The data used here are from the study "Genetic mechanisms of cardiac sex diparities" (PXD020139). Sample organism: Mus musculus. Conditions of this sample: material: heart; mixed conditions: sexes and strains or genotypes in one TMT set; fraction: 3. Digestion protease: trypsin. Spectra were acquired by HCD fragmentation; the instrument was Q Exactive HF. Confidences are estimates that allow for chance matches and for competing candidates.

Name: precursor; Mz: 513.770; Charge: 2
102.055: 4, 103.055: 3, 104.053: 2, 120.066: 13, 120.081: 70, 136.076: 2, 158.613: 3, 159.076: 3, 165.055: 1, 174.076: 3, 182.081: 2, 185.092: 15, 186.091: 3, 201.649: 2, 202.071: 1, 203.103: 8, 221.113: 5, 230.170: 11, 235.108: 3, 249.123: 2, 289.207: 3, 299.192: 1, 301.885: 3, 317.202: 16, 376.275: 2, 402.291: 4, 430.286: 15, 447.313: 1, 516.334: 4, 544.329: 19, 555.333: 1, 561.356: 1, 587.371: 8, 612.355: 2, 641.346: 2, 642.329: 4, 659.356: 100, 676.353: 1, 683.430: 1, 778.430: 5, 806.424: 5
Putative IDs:
- (+229.16)-SLNDFTT | secure
Modified residues: a TMT 6/10/11-plex tag on the N-terminus; Explained intensity: 82%; Bond coverage: 6 of 6; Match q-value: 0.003; Source protein: Myosin-6 (Myh6, Q02566); Taxon: Mus musculus; Precursor neutral mass: 1025.525 Da; Order taken from the database: none
Explained peaks: 102.055 y1-18, 120.066 y1, 120.081 Imm-F, 203.103 y2-18, 221.113 y2, 230.170 cleaved tag, 249.123 int(FT), 289.207 a1, 317.202 b1, 402.291 a2, 430.286 b2, 516.334 a3, 544.329 b3, 641.346 b4-18, 642.329 b4-17, 659.356 b4, 778.430 a5, 806.424 b5